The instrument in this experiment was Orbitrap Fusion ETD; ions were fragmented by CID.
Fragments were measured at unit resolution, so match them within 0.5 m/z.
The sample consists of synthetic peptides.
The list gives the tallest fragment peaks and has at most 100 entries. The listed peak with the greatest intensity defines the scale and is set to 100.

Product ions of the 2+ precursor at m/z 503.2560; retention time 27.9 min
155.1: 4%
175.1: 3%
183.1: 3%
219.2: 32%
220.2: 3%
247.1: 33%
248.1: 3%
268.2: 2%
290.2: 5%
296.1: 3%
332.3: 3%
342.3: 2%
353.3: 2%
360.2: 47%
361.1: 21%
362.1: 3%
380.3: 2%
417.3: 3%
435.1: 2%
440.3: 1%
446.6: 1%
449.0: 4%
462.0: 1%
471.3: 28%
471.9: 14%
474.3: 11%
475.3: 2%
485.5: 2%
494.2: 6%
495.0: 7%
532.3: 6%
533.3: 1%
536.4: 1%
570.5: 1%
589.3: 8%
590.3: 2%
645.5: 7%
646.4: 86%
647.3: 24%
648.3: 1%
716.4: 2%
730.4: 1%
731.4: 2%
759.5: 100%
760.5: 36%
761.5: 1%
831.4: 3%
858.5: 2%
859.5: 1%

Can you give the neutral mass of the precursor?
Neutral mass: 1004.497 Da; formula: (m/z − 1.00728) × 2.

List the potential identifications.
M(ox)VLGDIADR (prob. 0.99)

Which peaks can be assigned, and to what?
175.1 [y1], 219.2 [a2], 247.1 [b2], 290.2 [y2], 332.3 [a3], 360.2 [b3], 417.3 [b4], 474.3 [y4], 475.3 [y4 isotope], 532.3 [b5], 533.3 [b5 isotope], 589.3 [y5], 590.3 [y5 isotope], 645.5 [b6], 646.4 [y6], 647.3 [y6 isotope], 716.4 [b7], 759.5 [y7], 760.5 [y7 isotope], 831.4 [b8], 858.5 [y8], 859.5 [y8 isotope]

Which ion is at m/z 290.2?
m/z 290.2 represents y2, namely the last 2 residues (DR), charge 1+.

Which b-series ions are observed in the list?
b2, b3, b4, b5, b6, b7 and b8.

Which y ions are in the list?
y1, y2, y4, y5, y6, y7 and y8.

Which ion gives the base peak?
m/z 759.5 is assigned as y7, that is, the last 7 residues (LGDIADR), charge 1+.